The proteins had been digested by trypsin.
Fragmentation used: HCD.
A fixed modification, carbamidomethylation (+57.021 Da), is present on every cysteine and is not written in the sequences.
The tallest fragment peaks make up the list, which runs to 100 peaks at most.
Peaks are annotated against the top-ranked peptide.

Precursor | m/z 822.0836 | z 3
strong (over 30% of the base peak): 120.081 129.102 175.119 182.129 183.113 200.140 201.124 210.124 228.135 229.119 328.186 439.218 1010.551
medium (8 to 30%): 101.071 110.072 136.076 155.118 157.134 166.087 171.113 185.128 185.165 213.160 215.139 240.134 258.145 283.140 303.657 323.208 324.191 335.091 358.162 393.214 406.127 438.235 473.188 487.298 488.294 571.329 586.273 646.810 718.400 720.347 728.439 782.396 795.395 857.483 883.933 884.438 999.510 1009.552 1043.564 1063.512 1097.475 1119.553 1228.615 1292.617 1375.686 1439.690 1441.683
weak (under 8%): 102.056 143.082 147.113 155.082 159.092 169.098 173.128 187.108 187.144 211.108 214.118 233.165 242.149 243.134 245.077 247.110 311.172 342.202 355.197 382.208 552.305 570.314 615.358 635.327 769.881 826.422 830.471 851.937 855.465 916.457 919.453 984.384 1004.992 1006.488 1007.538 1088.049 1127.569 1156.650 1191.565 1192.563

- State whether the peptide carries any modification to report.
  Yes. Present: oxidation on M17.

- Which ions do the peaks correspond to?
  101.07 -> a_1 | 102.06 -> imm(E) | 110.07 -> imm(H) | 120.08 -> imm(F) | 175.12 -> y_1 | 200.14 -> a_2 | 210.12 -> b_2-H2O | 211.11 -> b_2-NH3 | 228.14 -> b_2 | 323.21 -> b_3-H2O | 324.19 -> b_3-NH3 | 328.19 -> internal VLD | 342.20 -> internal LDL | 358.16 -> internal DLE | 438.24 -> b_4-H2O | 439.22 -> b_4-NH3 | 473.19 -> internal DLED | 488.29 -> y_4 | 552.31 -> b_5-NH3 | 571.33 -> y_5-CH4SO | 635.33 -> y_5 | 646.81 -> y_11 2+ | 718.40 -> y_6-CH4SO | 720.35 -> y_12 2+ | 769.88 -> y_13 2+ | 782.40 -> y_6 | 795.40 -> b_7-H2O | 826.42 -> y_14 2+ | 851.94 -> y_15-CH4SO 2+ | 883.93 -> y_15 2+ | 884.44 -> y_15 2+ 13C | 919.45 -> y_7 | 999.51 -> y_9-CH4SO | 1004.99 -> y_17 2+ | 1006.49 -> y_8 | 1007.54 -> b_9-H2O | 1063.51 -> y_9 | 1127.57 -> y_10-CH4SO | 1191.57 -> y_10 | 1192.56 -> y_10 13C | 1292.62 -> y_11 | 1375.69 -> y_12-CH4SO | 1439.69 -> y_12

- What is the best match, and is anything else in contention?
  QVLDLEDLVFTQGSHFM[Oxidation]ANKR [high, 99%]
Probable co-eluting peptide: ALESSLWELQALQR, charge 2, m/z 822.44; its peaks: 185.13 -> b_2 | 487.30 -> y_4 | 615.36 -> y_5 | 728.44 -> y_6 | 857.48 -> y_7 | 1043.56 -> y_8 | 1156.65 -> y_9 | 1228.62 -> b_11